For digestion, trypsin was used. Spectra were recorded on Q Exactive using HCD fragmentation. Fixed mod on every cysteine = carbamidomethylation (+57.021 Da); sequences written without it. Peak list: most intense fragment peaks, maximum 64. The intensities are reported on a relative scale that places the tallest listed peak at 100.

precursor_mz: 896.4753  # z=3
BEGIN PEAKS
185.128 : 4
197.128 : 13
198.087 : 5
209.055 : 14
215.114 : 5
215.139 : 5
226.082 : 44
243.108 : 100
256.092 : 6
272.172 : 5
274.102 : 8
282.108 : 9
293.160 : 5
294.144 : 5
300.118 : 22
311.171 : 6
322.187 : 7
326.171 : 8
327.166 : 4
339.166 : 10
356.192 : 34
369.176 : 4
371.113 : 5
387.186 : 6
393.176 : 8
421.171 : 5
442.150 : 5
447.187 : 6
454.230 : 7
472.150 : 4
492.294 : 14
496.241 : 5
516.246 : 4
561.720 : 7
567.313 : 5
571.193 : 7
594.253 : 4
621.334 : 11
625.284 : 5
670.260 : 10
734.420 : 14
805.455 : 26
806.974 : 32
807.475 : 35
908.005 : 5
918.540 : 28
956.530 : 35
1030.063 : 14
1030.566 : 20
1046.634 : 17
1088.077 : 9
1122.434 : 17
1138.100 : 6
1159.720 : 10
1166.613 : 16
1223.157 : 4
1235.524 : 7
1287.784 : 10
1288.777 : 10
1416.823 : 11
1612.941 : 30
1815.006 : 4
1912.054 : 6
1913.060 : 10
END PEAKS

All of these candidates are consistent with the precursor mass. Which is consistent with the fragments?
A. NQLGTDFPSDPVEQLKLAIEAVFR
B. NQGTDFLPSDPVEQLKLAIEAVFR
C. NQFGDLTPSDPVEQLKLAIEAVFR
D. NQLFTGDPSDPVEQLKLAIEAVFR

Candidate A. Count of matched b and y ions: 23 for A, 19 for B, 19 for C and 21 for D.

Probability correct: 99%
Ion assignments: 185.128 int(LA), 197.128 int(PV), 215.114 a2, 226.082 b2-NH3, 243.108 b2, 256.092 int(GTD-H2O), 274.102 int(GTD), 282.108 int(PSD-H2O), 300.118 int(PSD), 311.171 y5++, 322.187 y2, 326.171 int(PVE), 339.166 b3-NH3, 356.192 b3, 387.186 int(LGTD), 421.171 int(GTDF), 447.187 int(DFPS), 454.230 int(PVEQ), 492.294 y4, 496.241 int(PSDPV), 567.313 int(PVEQL), 621.334 y5, 625.284 int(PSDPVE), 734.420 y6, 805.455 y7, 806.974 y14++, 807.475 y14++ isotope, 908.005 y16++, 918.540 y8, 956.530 y17++, 1030.063 y18++, 1030.566 y18++ isotope, 1046.634 y9, 1138.100 y20++, 1159.720 y10, 1166.613 y21++, 1223.157 y22++, 1287.784 y11, 1288.777 y11 isotope, 1416.823 y12, 1612.941 y14, 1815.006 y16, 1912.054 y17, 1913.060 y17 isotope